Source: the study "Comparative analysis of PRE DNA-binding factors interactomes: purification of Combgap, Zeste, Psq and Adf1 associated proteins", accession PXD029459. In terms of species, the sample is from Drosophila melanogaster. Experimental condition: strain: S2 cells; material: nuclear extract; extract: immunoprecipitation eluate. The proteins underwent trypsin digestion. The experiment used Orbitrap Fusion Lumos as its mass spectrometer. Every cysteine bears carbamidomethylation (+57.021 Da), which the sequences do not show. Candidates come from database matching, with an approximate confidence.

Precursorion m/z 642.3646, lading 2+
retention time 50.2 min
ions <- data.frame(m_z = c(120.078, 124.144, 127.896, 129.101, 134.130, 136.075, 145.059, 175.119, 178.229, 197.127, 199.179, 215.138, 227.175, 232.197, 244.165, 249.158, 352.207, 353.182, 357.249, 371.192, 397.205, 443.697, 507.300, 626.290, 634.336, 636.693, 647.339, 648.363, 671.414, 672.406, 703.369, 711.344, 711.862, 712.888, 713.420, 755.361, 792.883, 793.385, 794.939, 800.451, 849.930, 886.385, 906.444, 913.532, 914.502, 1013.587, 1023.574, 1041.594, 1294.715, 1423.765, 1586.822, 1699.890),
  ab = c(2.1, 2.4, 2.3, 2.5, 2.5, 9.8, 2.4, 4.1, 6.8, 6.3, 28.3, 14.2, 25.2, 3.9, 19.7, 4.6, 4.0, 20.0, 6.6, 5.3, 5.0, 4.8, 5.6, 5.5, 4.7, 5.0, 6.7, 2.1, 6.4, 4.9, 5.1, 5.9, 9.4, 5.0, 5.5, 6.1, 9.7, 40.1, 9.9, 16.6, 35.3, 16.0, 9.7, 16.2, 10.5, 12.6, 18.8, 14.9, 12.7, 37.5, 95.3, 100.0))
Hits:
#1 EIQLENSILPK [99%]
Mods: none; Calculated mass: 1282.7133 Da; Explained intensity: 20%; Cleavages seen: 6 of 10; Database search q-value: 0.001; Protein: Transport and Golgi organization protein 11 (Tango11, Q961C9); Residues: 92-102; Measured neutral mass: 1282.715 Da; Residues the ladder does not order: E1-I2, N6-I8, P10-K11
Peak identities:
353.182	b3-H2O+
244.165	y2+
1023.574	y9-H2O+
800.451	y7+
913.532	y8+
1041.594	y9+
215.138	a2+
357.249	y3+
671.414	y6+
371.192	b3+
129.101	y1-H2O+